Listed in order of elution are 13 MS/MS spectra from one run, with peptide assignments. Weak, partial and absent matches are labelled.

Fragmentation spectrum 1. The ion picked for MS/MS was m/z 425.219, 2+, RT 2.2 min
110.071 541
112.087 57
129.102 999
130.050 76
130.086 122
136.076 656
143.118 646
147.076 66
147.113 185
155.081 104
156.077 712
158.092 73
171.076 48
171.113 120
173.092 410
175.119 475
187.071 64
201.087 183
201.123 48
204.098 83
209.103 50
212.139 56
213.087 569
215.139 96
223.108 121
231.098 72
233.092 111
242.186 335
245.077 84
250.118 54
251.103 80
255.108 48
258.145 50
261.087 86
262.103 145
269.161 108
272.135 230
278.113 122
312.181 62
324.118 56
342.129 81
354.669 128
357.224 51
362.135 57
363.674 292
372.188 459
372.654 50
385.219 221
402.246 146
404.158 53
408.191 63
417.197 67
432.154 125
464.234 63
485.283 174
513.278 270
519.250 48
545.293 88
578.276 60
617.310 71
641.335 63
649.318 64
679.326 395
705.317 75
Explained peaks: 147.11 -> y1, 464.23 -> y4, 578.28 -> y5, 679.33 -> y6, 171.11 -> b2, 129.10 -> y1-H2O, 130.09 -> y1-NH3, 258.15 -> y2-H2O, 143.12 -> a2
Call: AVTNSTEK
Confidence: likely, 75%
Also possible: other (long shot, 25%)

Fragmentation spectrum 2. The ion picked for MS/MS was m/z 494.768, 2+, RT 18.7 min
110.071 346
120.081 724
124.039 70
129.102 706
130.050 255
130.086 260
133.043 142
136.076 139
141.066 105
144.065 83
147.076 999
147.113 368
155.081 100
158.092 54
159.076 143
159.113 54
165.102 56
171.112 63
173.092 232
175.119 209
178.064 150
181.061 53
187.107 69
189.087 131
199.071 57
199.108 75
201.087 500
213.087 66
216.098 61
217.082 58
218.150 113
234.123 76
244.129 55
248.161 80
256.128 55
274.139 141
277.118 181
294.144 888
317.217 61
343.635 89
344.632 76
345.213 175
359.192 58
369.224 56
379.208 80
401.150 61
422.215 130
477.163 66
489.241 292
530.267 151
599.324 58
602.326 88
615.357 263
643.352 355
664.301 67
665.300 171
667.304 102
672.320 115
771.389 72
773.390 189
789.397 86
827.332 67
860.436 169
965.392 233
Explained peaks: 147.11 -> y1, 218.15 -> y2, 317.22 -> y3, 789.40 -> y7, 860.44 -> y8, 672.32 -> b6, 771.39 -> b7, 129.10 -> y1-H2O, 130.09 -> y1-NH3
Call: KAEEVDVAK
Confidence: very likely, 85%
Also possible: other (long shot, 15%)

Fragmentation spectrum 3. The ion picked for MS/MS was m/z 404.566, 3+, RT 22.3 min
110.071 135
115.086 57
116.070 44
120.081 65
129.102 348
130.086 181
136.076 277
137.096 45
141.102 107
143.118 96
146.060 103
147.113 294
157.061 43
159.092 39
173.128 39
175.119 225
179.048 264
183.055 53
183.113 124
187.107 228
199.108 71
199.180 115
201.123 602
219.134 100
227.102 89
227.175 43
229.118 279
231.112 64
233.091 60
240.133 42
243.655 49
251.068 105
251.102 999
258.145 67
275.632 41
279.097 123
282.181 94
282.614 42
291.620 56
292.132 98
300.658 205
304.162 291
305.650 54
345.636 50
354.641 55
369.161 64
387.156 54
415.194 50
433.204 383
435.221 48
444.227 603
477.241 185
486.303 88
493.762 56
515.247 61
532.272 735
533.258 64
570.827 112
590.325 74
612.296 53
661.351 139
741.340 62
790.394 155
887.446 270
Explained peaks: 175.12 -> y1, 486.30 -> y4, 243.66 -> y4 2+, 570.83 -> y10 2+, 240.13 -> b3-NH3, 120.08 -> b3-H2O 2+
Call: AGKRPSEPTLR
Confidence: toss-up, 45%
Also possible: other (toss-up, 55%)

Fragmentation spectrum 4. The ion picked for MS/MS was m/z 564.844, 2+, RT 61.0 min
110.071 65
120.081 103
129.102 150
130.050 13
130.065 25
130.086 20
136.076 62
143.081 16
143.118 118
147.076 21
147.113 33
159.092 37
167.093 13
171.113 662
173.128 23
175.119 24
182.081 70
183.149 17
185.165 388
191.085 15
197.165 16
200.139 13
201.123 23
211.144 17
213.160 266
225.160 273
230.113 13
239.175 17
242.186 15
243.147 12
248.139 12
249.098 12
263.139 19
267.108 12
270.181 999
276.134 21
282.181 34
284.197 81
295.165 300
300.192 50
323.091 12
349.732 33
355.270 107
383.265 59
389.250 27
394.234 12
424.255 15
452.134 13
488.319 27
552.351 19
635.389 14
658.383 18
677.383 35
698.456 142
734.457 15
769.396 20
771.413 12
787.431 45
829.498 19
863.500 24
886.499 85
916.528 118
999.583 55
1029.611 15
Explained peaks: 147.11 -> y1, 389.25 -> y3, 488.32 -> y4, 698.46 -> y6, 349.73 -> y6 2+, 829.50 -> y7, 916.53 -> y8, 1029.61 -> y9, 213.16 -> b2, 300.19 -> b3, 129.10 -> y1-H2O, 130.09 -> y1-NH3, 282.18 -> b3-H2O, 185.17 -> a2, 424.26 -> int PIVN, 552.35 -> int PIVNK
Call: VLSMPIVNKK
Confidence: near certain, 99%

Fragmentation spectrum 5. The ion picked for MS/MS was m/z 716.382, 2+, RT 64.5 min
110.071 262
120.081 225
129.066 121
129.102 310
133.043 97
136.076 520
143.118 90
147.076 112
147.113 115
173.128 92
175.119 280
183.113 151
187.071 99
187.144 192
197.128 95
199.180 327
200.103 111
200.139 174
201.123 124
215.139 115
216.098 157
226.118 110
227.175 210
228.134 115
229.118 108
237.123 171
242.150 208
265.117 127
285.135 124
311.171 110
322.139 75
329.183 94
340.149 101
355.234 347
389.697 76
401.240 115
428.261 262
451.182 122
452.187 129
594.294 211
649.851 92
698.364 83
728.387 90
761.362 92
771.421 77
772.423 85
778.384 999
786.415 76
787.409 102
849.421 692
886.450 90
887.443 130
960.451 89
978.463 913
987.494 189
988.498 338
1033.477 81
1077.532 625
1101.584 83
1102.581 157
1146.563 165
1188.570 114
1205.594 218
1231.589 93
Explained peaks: 175.12 -> y1, 594.29 -> y4, 778.38 -> y6, 389.70 -> y6 2+, 849.42 -> y7, 978.46 -> y8, 1077.53 -> y9, 1205.59 -> y10, 227.18 -> b2, 355.23 -> b3, 761.36 -> y6-NH3, 960.45 -> y8-H2O, 1188.57 -> y10-NH3, 199.18 -> a2, 200.14 -> int QV-CO, 201.12 -> int VE-CO, 216.10 -> int SQ, 228.13 -> int QV, 229.12 -> int VE, 242.15 -> int LQ, 136.08 -> imm Y
Call: LLQVEAPSQYQR
Confidence: near certain, 99%

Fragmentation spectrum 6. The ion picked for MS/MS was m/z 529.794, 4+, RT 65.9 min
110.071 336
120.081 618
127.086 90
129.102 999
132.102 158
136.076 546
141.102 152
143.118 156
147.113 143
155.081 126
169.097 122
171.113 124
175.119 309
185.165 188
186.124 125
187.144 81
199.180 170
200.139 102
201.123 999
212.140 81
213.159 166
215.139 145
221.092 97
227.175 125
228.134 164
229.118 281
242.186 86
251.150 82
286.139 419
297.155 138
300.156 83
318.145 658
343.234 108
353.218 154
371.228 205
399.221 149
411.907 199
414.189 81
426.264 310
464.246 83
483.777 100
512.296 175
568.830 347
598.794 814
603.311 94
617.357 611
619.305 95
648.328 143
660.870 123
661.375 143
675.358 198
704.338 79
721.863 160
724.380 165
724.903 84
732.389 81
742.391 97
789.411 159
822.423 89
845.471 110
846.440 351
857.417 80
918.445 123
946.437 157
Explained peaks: 175.12 -> y1, 186.12 -> y3 2+, 426.26 -> y8 2+, 483.78 -> y9 2+, 568.83 -> y11 2+, 617.36 -> y12 2+, 411.91 -> y12 3+, 660.87 -> y13 2+, 724.90 -> y15 2+, 242.19 -> b2, 724.38 -> b7, 661.38 -> y13 2+ 13C
Call: LKAPPC[+57.0215]GASPGLDGGPLRPVR as its M+1 isotope
Confidence: near certain, 99%

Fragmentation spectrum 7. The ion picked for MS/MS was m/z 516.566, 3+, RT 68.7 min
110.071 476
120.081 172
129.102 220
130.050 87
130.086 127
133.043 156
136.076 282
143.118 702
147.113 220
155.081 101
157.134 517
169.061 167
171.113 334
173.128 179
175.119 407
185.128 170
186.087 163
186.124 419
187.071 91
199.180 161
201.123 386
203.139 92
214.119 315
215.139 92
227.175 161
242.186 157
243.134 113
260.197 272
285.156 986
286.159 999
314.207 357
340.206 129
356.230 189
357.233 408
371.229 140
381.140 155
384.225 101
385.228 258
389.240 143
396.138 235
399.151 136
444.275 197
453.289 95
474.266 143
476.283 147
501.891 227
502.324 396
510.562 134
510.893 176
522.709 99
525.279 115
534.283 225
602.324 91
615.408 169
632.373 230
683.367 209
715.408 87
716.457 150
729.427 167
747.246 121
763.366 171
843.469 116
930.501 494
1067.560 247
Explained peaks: 175.12 -> y1, 476.28 -> y4, 632.37 -> y6, 729.43 -> y7, 133.04 -> a1, 510.56 -> parent-H2O 3+, 510.89 -> parent-NH3 3+, 136.08 -> imm Y
Call: C[+57.0215]TVEAGYPGVLSTR with a calcium ion in place of two protons (+37.947 Da); the site is not settled
Confidence: toss-up, 40%
Also possible: other (toss-up, 60%)

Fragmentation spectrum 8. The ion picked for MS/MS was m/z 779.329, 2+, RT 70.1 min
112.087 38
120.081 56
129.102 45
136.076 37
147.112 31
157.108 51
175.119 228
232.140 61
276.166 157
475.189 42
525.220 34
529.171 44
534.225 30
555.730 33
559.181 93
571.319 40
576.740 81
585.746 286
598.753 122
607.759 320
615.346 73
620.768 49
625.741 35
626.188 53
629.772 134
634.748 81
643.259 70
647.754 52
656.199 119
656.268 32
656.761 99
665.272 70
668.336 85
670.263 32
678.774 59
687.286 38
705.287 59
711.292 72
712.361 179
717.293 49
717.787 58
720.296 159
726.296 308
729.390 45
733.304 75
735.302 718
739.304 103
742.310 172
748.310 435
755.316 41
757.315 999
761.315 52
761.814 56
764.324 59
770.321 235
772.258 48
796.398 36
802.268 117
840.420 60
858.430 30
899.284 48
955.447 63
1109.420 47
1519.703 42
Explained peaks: 175.12 -> y1, 276.17 -> y2, 615.35 -> y5, 729.39 -> y6, 629.77 -> y10 2+, 687.29 -> y11 2+, 157.11 -> y1-H2O, 712.36 -> y6-NH3, 620.77 -> y10-H2O 2+, 678.77 -> y11-NH3 2+, 770.32 -> parent-H2O 2+, 112.09 -> imm R-NH3, 120.08 -> imm F
Call: SPDFTNENPLETR + a calcium ion in place of two protons (+37.947 Da) (site open)
Confidence: very likely, 90%

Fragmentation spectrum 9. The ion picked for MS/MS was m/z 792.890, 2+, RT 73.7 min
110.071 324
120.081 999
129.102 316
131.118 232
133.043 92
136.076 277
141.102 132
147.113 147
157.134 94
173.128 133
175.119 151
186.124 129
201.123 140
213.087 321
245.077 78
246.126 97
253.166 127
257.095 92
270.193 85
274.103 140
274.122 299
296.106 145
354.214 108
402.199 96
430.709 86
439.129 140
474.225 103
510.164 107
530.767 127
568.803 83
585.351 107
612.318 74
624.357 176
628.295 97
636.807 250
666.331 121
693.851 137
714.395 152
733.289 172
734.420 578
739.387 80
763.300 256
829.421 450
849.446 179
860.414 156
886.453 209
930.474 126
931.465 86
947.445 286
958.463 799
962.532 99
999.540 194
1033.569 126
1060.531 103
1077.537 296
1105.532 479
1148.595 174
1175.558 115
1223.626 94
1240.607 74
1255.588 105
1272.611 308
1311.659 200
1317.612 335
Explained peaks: 147.11 -> y1, 734.42 -> y6, 849.45 -> y7, 962.53 -> y8, 1033.57 -> y9, 1148.60 -> y10, 1311.66 -> y11, 274.12 -> b2, 129.10 -> y1-H2O, 201.12 -> y2-NH3, 246.13 -> a2, 133.04 -> imm C(cam), 136.08 -> imm Y
Call: IC[+57.0215]YDALDPAK[+57.0215]YAK
Confidence: likely, 70%
Also possible: other (long shot, 30%)

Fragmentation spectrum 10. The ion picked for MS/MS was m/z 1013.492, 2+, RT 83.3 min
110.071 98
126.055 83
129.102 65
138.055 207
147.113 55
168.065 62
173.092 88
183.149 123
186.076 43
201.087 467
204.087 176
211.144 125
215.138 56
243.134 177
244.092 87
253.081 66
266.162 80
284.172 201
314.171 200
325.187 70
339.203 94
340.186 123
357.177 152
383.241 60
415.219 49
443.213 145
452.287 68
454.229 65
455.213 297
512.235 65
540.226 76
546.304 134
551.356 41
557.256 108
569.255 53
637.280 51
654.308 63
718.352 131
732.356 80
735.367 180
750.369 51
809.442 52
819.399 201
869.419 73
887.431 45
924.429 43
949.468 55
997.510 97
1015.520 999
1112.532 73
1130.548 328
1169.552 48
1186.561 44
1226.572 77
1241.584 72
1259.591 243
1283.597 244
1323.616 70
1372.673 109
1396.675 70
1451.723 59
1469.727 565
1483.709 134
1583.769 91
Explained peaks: 147.11 -> y1, 284.17 -> y2, 383.24 -> y3, 546.30 -> y4, 718.35 -> y6, 819.40 -> y7, 1015.52 -> y9, 1130.55 -> y10, 1259.59 -> y11, 1372.67 -> y12, 1469.73 -> y13, 735.37 -> y13 2+, 1583.77 -> y14, 201.09 -> b2, 314.17 -> b3, 443.21 -> b4, 557.26 -> b5, 654.31 -> b6, 129.10 -> y1-H2O, 266.16 -> y2-H2O, 997.51 -> y9-H2O, 1112.53 -> y10-H2O, 1241.58 -> y11-H2O, 1451.72 -> y13-H2O, 540.23 -> b5-NH3, 637.28 -> b6-NH3, 750.37 -> b7-NH3, 173.09 -> a2, 415.22 -> a4, 183.15 -> int PL-CO, 211.14 -> int PL, 215.14 -> int EI-CO, 243.13 -> int EI, 244.09 -> int EN, 325.19 -> int NPL, 340.19 -> int PLE, 357.18 -> int IEN, 454.23 -> int IENP, 455.21 -> int PLED, 110.07 -> imm H
Call: AEIENPLEDPVTGDYVHK
Confidence: near certain, 99%

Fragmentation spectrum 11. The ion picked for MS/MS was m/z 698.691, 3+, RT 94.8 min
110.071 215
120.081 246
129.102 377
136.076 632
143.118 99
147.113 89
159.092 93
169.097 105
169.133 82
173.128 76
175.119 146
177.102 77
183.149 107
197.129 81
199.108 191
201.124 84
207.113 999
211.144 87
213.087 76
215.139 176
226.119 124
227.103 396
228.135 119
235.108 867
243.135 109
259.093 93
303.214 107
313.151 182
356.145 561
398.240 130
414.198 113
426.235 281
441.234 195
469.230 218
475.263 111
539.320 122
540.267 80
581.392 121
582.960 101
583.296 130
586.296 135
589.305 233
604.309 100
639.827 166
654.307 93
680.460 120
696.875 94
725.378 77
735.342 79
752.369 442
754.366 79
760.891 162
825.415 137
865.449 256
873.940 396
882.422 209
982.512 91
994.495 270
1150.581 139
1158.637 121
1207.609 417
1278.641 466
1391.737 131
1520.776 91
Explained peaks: 147.11 -> y1, 303.21 -> y2, 475.26 -> y4, 589.31 -> y5, 752.37 -> y6, 865.45 -> y7, 994.50 -> y8, 1150.58 -> y10, 1207.61 -> y11, 604.31 -> y11 2+, 1278.64 -> y12, 639.83 -> y12 2+, 1391.74 -> y13, 1520.78 -> y14, 760.89 -> y14 2+, 825.42 -> y15 2+, 873.94 -> y16 2+, 582.96 -> y16 3+, 235.11 -> b2, 129.10 -> y1-H2O, 735.34 -> y6-NH3, 207.11 -> a2, 183.15 -> int LP-CO, 199.11 -> int PE-CO, 211.14 -> int LP, 215.14 -> int EI-CO, 227.10 -> int PE, 243.14 -> int EI, 259.09 -> int EE, 356.15 -> int PEE, 469.23 -> int LPEE, 540.27 -> int PEEIA, 136.08 -> imm Y, 583.30 -> y16 3+ 13C
Call: AYLPEEIAGGVEIYNGDRK
Confidence: near certain, 99%

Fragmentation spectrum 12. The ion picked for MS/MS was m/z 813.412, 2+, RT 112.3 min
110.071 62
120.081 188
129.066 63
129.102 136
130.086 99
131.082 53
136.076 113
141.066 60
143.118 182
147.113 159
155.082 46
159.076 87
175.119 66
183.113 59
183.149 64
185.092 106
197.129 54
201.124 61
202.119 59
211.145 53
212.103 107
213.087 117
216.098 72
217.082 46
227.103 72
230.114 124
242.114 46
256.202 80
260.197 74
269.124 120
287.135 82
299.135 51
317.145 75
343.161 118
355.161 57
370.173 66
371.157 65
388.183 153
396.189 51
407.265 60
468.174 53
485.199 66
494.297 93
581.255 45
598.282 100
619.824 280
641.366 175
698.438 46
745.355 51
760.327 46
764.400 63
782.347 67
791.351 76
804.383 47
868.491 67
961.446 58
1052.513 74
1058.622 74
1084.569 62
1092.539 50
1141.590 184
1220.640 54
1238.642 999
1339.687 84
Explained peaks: 147.11 -> y1, 260.20 -> y2, 407.27 -> y3, 494.30 -> y4, 641.37 -> y5, 868.49 -> y7, 1084.57 -> y9, 1141.59 -> y10, 1238.64 -> y11, 619.82 -> y11 2+, 1339.69 -> y12, 159.08 -> b2, 287.14 -> b3, 388.18 -> b4, 129.10 -> y1-H2O, 130.09 -> y1-NH3, 1220.64 -> y11-H2O, 141.07 -> b2-H2O, 269.12 -> b3-H2O, 370.17 -> b4-H2O, 371.16 -> b4-NH3, 131.08 -> a2, 155.08 -> int PG, 202.12 -> int QT-CO, 212.10 -> int QT-H2O, 216.10 -> int SQ, 217.08 -> int SE, 230.11 -> int QT, 242.11 -> int PGS, 299.14 -> int SQT-H2O, 317.15 -> int SQT, 343.16 -> int TPGS, 485.20 -> int PGSEN, 598.28 -> int PGSENI, 120.08 -> imm F
Call: ASQTPGSENIFSFIK
Confidence: near certain, 99%

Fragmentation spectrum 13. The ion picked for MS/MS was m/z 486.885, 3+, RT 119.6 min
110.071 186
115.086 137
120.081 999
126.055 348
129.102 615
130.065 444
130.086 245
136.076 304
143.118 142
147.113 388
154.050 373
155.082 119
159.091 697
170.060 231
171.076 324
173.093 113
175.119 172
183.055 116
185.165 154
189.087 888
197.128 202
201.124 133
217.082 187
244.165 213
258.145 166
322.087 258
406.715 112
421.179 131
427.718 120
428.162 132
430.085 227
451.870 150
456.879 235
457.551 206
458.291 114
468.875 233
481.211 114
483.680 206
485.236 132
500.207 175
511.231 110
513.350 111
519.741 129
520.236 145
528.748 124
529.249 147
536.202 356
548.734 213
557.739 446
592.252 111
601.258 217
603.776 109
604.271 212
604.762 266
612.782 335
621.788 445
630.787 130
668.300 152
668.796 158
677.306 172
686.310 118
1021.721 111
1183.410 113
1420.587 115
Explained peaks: 147.11 -> y1, 427.72 -> y7 2+, 485.24 -> y8 2+, 528.75 -> y9 2+, 621.79 -> y10 2+, 686.31 -> y11 2+, 217.08 -> b2, 129.10 -> y1-H2O, 130.09 -> y1-NH3, 258.15 -> y2-NH3, 519.74 -> y9-H2O 2+, 520.24 -> y9-NH3 2+, 612.78 -> y10-H2O 2+, 677.31 -> y11-H2O 2+, 189.09 -> a2, 481.21 -> parent-NH3 3+, 159.09 -> imm W, 529.25 -> y9 2+ 13C
Call: SEWSDLLSDLQK, carrying a calcium ion in place of two protons (+37.947 Da) at an undetermined site
Confidence: very likely, 90%

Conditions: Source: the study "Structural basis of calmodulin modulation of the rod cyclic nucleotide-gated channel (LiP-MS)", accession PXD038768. Source organism: Bos taurus. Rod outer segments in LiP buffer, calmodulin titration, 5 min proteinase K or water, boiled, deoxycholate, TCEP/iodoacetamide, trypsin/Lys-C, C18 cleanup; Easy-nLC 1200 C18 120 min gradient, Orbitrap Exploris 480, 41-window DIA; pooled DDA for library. Recorded for this sample: material: rod outer segment membranes. Protease: trypsin. Mass spectrometer Orbitrap Exploris 480, fragmentation HCD.